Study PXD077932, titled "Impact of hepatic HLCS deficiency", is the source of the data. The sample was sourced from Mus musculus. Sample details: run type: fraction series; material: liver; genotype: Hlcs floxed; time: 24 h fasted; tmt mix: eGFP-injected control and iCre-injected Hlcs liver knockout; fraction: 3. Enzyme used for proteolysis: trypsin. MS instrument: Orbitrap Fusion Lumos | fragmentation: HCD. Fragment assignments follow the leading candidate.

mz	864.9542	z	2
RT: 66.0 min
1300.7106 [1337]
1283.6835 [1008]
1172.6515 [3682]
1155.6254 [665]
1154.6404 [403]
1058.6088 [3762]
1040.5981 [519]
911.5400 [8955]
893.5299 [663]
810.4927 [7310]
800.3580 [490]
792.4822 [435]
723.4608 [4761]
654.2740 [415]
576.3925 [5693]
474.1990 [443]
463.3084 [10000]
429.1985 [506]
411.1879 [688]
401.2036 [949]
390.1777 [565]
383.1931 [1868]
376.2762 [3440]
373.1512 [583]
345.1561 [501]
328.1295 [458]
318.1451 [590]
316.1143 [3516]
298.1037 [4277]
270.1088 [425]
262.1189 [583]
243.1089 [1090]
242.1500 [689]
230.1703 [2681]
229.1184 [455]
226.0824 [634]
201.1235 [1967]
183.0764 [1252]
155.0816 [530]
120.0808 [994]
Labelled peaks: 120.0808 -> immonium F | 183.0764 -> b2-H2O+ | 201.1235 -> int(IS) | 229.1184 -> int(DI) | 230.1703 -> whole tag | 242.1500 -> int(IQ) | 243.1089 -> int(QN) | 262.1189 -> int(NF) | 298.1037 -> b3-H2O+ | 316.1143 -> b3+ | 376.2762 -> y1+ | 390.1777 -> int(QNF) | 401.2036 -> a4+ | 411.1879 -> b4-H2O+ | 429.1985 -> b4+ | 463.3084 -> y2+ | 576.3925 -> y3+ | 654.2740 -> b6-NH3+ | 723.4608 -> y4+ | 792.4822 -> y5-H2O+ | 800.3580 -> b7-H2O+ | 810.4927 -> y5+ | 893.5299 -> y6-H2O+ | 911.5400 -> y6+ | 1040.5981 -> y7-H2O+ | 1058.6088 -> y7+ | 1154.6404 -> y8-H2O+ | 1155.6254 -> y8-NH3+ | 1172.6515 -> y8+ | 1283.6835 -> y9-NH3+ | 1300.7106 -> y9+
Interpretation: EADIQNFTSFISK(+229.16)
Confidence: confident
Modified residues: a TMT 6/10/11-plex tag on K13; Formula: C75[13C]4H122N17[15N]O25; Calculated monoisotopic mass: 1727.8933 Da; Bonds covered: 10 of 12; Protein match: Enoyl-CoA delta isomerase 1, mitochondrial (Eci1, P42125); Residues: 258-270; Taxon: Mus musculus; Precursor neutral mass: 1727.894 Da